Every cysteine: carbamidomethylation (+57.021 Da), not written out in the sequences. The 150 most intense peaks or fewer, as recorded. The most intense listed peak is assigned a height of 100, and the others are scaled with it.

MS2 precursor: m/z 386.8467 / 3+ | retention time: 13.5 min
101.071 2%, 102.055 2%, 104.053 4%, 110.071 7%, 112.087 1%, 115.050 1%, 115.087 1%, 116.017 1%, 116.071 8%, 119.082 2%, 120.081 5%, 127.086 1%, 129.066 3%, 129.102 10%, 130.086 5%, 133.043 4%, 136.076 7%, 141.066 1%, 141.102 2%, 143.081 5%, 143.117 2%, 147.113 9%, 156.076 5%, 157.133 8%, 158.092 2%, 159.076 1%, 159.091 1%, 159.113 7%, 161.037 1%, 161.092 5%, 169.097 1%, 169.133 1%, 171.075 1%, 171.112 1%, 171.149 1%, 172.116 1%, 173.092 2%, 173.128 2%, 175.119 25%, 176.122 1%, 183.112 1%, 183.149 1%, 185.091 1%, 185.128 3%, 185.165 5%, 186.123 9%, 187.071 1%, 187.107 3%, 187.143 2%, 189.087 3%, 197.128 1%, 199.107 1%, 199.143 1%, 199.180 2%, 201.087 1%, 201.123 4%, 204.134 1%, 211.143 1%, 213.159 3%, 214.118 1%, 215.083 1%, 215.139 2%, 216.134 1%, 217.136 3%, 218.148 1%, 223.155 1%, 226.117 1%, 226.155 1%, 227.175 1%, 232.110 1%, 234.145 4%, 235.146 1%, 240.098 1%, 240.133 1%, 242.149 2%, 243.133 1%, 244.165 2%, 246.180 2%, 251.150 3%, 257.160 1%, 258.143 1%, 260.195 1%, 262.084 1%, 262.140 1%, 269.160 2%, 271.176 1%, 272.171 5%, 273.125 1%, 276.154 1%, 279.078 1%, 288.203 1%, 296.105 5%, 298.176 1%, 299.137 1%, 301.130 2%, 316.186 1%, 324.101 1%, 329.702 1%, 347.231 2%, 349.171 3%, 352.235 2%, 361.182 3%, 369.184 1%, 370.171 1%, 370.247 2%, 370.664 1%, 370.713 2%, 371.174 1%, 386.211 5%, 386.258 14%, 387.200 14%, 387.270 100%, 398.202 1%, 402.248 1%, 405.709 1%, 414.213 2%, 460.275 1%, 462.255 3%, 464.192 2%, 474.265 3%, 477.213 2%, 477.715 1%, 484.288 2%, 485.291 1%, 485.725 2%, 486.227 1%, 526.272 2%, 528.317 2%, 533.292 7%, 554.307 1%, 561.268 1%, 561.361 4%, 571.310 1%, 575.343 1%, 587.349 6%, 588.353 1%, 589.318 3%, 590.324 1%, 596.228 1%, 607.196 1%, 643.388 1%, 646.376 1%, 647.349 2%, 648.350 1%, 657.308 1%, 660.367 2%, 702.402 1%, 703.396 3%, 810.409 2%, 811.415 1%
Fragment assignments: {"110.071": "H immonium", "129.102": "y1-H2O", "130.086": "y1-NH3", "133.043": "C(cam) immonium", "136.076": "Y immonium", "147.113": "y1", "161.092": "a2", "171.075": "b2-H2O", "189.087": "b2", "216.134": "y2-H2O", "234.145": "y2", "235.146": "y2 iso1", "347.231": "y3", "405.709": "y6++", "477.213": "y7-NH3++", "477.715": "y7-NH3++ iso1", "484.288": "y4", "485.291": "y4 iso1", "485.725": "y7++", "486.227": "y7++ iso1", "647.349": "y5", "648.350": "y5 iso1", "810.409": "y6", "811.415": "y6 iso1"}
Shortlist: {"STCYYHLSK": "very strong"}
Modified residues: only the fixed ones
Precursor mass error: +0.6 ppm
Explained intensity: 16%
Precursor neutral mass: 1157.518 Da

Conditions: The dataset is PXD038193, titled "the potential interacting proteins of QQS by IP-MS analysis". The specimen is from Arabidopsis thaliana. Anthers at flower stages 12-15 were collected; proteins were immunoprecipitated via the FLAG or GFP tag and analysed by LC-MS/MS on an LTQ instrument. The sample: material: anthers; time: flower stage 12-15; genotype: QQS overexpression (35S:QQS-Flag); extract: anti-FLAG immunoprecipitation. Proteins were digested with trypsin. These are HCD spectra acquired on LTQ.